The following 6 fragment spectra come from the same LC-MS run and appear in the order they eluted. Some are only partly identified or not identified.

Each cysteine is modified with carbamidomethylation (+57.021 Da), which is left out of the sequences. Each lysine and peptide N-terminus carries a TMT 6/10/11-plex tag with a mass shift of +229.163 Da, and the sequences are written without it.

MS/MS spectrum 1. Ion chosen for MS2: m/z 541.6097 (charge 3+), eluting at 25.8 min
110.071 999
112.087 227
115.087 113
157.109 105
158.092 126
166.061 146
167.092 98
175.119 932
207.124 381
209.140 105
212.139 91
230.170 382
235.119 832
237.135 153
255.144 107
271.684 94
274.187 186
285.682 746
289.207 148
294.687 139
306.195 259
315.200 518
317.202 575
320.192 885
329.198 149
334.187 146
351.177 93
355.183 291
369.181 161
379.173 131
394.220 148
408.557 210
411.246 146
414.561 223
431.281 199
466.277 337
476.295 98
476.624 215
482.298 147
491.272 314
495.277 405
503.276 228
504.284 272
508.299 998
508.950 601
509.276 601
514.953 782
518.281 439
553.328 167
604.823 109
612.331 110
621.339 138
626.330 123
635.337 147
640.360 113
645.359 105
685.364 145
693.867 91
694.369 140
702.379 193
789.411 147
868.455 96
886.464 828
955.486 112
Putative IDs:
1. SPRS[+79.9663]PSGHPHVR, 99%
Intensity explained: 65%; Backbone bonds with an ion: 10 of 11; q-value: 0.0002; Stretches of unproven order: P2-R3
Annotation: 110.071 -> immonium H, 112.087 -> immonium R-NH3, 157.109 -> y1-H2O, 158.092 -> y1-NH3, 175.119 -> y1, 207.124 -> int(HP-CO), 209.140 -> int(HV-CO), 230.170 -> whole tag, 235.119 -> int(HP), 237.135 -> int(HV), 274.187 -> y2, 285.682 -> b3 2+, 289.207 -> a1, 317.202 -> b1, 320.192 -> b4-H3PO4 2+, 334.187 -> int(PHV), 369.181 -> b4 2+, 379.173 -> int(PSGH), 394.220 -> y3-NH3, 411.246 -> y3, 491.272 -> y4-NH3, 508.299 -> y4, 508.950 -> p-H3PO4 3+, 509.276 -> b8-H3PO4 2+, 553.328 -> b3-NH3, 604.823 -> y11-H3PO4 2+, 626.330 -> b10-H3PO4 2+, 645.359 -> y5, 702.379 -> y6, 789.411 -> y7, 868.455 -> y8-H2O, 886.464 -> y8, 955.486 -> y9-H3PO4

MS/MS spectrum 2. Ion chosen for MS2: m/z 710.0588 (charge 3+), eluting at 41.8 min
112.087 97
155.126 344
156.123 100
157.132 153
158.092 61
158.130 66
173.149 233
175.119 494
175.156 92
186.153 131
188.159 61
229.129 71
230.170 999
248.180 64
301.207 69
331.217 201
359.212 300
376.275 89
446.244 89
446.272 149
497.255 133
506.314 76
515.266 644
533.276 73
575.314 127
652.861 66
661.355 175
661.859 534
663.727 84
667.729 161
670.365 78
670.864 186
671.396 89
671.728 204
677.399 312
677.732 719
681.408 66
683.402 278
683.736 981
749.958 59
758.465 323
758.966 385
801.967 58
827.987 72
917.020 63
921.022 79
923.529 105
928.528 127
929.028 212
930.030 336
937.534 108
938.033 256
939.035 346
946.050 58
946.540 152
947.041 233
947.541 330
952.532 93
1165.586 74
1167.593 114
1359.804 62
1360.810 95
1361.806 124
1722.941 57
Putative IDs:
1. ESS[+79.9663]PKKEETVAR, 98%
Intensity explained: 39%; Backbone bonds with an ion: 6 of 11; Stretches of unproven order: P4-E7, T9-A11
Annotation: 112.087 -> immonium R-NH3, 158.092 -> y1-NH3, 175.119 -> y1, 229.129 -> y2-NH3, 230.170 -> whole tag, 331.217 -> a1, 359.212 -> b1, 446.244 -> b2, 446.272 -> y4, 515.266 -> b3-H3PO4, 575.314 -> y5, 677.399 -> p-H3PO4 3+, 677.732 -> p-H3PO4 3+ M+1, 749.958 -> y9-NH3 2+, 758.465 -> y9 2+, 758.966 -> y9 2+ M+1

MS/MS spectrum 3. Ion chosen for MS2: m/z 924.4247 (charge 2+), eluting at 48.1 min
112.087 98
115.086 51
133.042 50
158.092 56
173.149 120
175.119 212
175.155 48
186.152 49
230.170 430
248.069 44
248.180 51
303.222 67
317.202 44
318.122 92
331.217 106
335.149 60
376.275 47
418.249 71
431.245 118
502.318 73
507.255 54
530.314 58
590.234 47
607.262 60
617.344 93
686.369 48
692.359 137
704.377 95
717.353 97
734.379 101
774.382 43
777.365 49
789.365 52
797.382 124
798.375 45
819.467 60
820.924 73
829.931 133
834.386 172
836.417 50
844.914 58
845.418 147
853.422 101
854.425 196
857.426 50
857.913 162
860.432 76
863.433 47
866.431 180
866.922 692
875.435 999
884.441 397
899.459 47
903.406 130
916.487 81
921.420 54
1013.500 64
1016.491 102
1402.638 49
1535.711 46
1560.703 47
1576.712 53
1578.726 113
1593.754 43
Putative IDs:
1. TSCRLS[+79.9663]GGLGAGSCR, 99%
Intensity explained: 42%; Backbone bonds with an ion: 8 of 14; Stretches of unproven order: C3-R4, L5-S6, G8-L9, G10-S13
Annotation: 112.087 -> immonium R-NH3, 133.042 -> immonium C(cam), 158.092 -> y1-NH3, 175.119 -> y1, 230.170 -> whole tag, 303.222 -> a1, 318.122 -> y2-NH3, 331.217 -> b1, 335.149 -> y2, 418.249 -> b2, 590.234 -> y6-NH3, 607.262 -> y6, 717.353 -> b4-NH3, 734.379 -> b4, 777.365 -> y8, 834.386 -> y9, 875.435 -> p-H3PO4 2+, 903.406 -> y10-H3PO4, 916.487 -> b6-H3PO4, 1016.491 -> y11-H3PO4

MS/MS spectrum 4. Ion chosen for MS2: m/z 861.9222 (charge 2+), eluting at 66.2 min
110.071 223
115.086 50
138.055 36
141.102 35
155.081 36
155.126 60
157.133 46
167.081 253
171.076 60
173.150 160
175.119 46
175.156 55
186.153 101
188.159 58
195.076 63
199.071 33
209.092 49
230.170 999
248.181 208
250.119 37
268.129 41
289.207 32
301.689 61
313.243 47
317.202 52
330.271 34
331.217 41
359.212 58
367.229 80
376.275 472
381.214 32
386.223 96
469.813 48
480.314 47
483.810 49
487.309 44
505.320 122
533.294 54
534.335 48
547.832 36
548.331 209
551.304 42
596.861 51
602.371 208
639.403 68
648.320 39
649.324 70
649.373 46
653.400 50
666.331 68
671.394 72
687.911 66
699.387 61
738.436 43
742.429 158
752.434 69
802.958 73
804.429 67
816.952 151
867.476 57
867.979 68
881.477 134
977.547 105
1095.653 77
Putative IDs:
1. SSFDGAS[+79.9663]LASDK, 45%
2. SS[+79.9663]FDGASLASDK, 45%
Annotation (best match): 230.170 -> whole tag, 289.207 -> a1, 317.202 -> b1, 376.275 -> y1, 386.223 -> b2-H2O, 533.294 -> b3-H2O, 551.304 -> b3, 648.320 -> b4-H2O, 649.373 -> y4, 666.331 -> b4

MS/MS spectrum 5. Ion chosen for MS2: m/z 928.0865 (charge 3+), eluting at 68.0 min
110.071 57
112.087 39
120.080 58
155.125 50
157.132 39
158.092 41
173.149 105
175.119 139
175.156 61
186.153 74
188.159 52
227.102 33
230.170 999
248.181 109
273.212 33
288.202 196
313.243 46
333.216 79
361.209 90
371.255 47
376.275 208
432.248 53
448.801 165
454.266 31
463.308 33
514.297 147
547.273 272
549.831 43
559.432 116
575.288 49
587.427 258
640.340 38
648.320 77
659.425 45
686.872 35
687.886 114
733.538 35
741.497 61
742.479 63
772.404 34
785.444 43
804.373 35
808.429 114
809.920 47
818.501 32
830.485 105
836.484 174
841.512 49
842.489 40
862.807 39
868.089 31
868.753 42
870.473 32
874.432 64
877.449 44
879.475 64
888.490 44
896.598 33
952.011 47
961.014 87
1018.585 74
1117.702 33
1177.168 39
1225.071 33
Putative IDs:
1. MADTSS[+79.9663]M[+15.9949]DEDFESDYKK, 50%
2. MADTS[+79.9663]SM[+15.9949]DEDFESDYKK, 45%
Annotation (best match): 120.080 -> immonium F, 230.170 -> whole tag, 333.216 -> a1, 361.209 -> b1, 376.275 -> y1, 432.248 -> b2, 448.801 -> y3 2+, 547.273 -> b3, 549.831 -> y5 2+, 648.320 -> b4, 687.886 -> y7 2+, 733.538 -> y2, 804.373 -> b6-H3PO4, 809.920 -> y9 2+, 896.598 -> y3

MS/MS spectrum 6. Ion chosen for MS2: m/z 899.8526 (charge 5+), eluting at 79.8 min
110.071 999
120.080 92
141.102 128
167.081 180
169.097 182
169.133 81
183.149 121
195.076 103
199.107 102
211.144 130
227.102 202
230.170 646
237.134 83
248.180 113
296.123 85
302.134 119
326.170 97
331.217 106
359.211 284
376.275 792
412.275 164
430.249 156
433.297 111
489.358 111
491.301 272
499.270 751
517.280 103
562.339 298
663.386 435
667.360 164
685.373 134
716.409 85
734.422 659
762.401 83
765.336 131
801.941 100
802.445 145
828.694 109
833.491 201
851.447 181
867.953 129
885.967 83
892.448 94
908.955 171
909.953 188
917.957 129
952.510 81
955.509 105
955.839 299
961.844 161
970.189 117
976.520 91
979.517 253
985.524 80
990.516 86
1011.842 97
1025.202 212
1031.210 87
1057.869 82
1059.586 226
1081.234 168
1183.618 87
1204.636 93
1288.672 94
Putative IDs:
1. EAS[+79.9663]PAPLAQGEPGREDLPTRLPALGEAHVS[+79.9663]PEVATADK, 70%
2. EAS[+79.9663]PAPLAQGEPGREDLPT[+79.9663]RLPALGEAHVSPEVATADK, 15%
Annotation (best match): 110.071 -> immonium H, 141.102 -> int(PA-CO), 169.097 -> int(PA), 183.149 -> int(PL-CO), 199.107 -> int(PT), 211.144 -> int(PL), 227.102 -> int(EP), 230.170 -> whole tag, 237.134 -> int(HV), 326.170 -> int(DLP), 331.217 -> a1, 359.211 -> b1, 376.275 -> y1, 430.249 -> b2, 491.301 -> y2, 499.270 -> b3-H3PO4, 562.339 -> y3, 663.386 -> y4, 667.360 -> b5-H3PO4, 716.409 -> y5-H2O, 734.422 -> y5, 765.336 -> b5, 833.491 -> y6, 851.447 -> b15-H3PO4 2+, 908.955 -> b16-H3PO4 2+, 1011.842 -> b27 3+, 1059.586 -> y8

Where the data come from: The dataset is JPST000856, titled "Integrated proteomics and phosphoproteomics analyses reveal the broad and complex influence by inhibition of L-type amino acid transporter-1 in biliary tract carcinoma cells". Sampled organism(s): Homo sapiens. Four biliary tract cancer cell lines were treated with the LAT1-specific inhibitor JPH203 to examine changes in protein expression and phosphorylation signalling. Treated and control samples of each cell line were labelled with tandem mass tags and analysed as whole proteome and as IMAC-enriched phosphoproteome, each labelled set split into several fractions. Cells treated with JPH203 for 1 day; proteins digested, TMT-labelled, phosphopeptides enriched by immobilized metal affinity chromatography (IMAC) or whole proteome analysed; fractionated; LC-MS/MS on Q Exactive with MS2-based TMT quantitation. Sample conditions: strain: HuCCT1; material: biliary tract cancer cells; extract: IMAC phosphopeptide enrichment. Protease for the digest: trypsin. The spectra were recorded on Q Exactive.